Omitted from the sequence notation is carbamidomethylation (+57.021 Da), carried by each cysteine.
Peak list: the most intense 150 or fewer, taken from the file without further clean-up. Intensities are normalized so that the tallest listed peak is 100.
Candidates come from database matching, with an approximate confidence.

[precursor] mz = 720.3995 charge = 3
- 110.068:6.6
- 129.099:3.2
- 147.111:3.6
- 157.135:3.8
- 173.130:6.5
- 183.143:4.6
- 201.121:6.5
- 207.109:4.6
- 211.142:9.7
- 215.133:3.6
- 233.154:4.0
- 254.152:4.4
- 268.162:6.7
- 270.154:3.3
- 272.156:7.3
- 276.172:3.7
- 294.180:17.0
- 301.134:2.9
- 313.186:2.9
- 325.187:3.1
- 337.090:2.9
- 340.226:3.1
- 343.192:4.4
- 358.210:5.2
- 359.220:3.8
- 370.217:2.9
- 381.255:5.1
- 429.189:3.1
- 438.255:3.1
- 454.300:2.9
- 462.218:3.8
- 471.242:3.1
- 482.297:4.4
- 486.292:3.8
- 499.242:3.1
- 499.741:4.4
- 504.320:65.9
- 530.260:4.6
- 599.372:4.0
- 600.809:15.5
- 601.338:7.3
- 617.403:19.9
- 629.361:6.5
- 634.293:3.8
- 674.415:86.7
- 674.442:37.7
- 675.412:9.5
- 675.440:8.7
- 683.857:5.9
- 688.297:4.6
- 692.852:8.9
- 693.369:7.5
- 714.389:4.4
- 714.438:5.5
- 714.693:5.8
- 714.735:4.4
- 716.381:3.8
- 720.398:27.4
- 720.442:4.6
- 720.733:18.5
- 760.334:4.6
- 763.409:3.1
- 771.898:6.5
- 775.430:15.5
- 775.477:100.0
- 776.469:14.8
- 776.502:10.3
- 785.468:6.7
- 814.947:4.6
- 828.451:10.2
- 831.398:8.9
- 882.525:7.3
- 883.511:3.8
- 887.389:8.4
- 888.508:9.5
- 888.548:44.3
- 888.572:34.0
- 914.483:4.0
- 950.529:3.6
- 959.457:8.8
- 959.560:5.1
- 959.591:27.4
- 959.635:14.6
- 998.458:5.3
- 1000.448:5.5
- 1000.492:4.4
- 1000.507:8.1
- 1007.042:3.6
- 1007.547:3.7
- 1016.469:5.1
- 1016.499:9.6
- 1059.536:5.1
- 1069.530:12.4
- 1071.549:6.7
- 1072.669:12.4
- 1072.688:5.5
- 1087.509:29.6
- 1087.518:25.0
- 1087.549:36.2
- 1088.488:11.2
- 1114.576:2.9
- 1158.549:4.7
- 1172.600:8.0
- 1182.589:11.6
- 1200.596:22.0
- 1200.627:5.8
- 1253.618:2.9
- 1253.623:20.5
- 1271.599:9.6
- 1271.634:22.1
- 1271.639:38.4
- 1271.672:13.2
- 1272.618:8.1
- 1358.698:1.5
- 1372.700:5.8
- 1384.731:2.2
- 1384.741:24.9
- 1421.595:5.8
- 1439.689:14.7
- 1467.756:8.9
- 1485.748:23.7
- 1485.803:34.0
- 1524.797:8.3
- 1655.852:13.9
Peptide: SIAYHGTTQGALAITGLPLFK
Reliability: very strong
Formula: C100H159N25O28
Calculated monoisotopic mass: 2158.1786 Da
Precursor error: -0.9 ppm
Intensity explained: 56%
Bond coverage: 14 of 20
Neutral mass: 2158.177 Da
Residues the ladder does not order: S1-I2, Y4-T8, P18-L19
Identified fragments: y7 (775.477) | y6 (674.415) | y4 (504.320) | y8 (888.548) | b13 (1271.639) | y9 (959.591) | precursor+++ (720.398) | b11 (1087.518) | b14 (1384.741) | b15 (1485.748) | b12 (1200.596) | b13-H2O (1253.623) | y5 (617.403) | precursor+++ iso1 (720.733) | y2 (294.180) | b12++ (600.809) | b17 (1655.852) | y10 (1072.669) | b12-H2O (1182.589) | b17++ (828.451) | internal LP (211.142) | y6 iso1 (675.412) | b8 (831.398) | b15-H2O (1467.756) | b14++ (692.852) | b9 (959.457) | b16-H2O (1524.797) | a12 (1172.600) | b3 (272.156) | y16-H2O++ (785.468) | a2 (173.130) | b2 (201.121) | b16++ (771.898) | b14-H2O++ (683.857) | b10-H2O (998.458) | internal PLF (358.210) | b10 (1016.469) | precursor-H2O+++ (714.389) | b3-H2O (254.152) | b10-H2O++ (499.741) | precursor-NH3+++ (714.735) | y2-H2O (276.172) | b20++ iso1 (1007.547) | b20++ (1007.042) | y1 (147.111) | internal AYHG (429.189) | internal GALA (313.186)

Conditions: Conditions of this sample: organism: Mycobacterium bovis BCG; medium: Sauton medium; extract: SDS-PAGE gel band, in-gel trypsin digest. Protein cleavage by trypsin. Measurements were performed with TripleTOF 5600 as the instrument.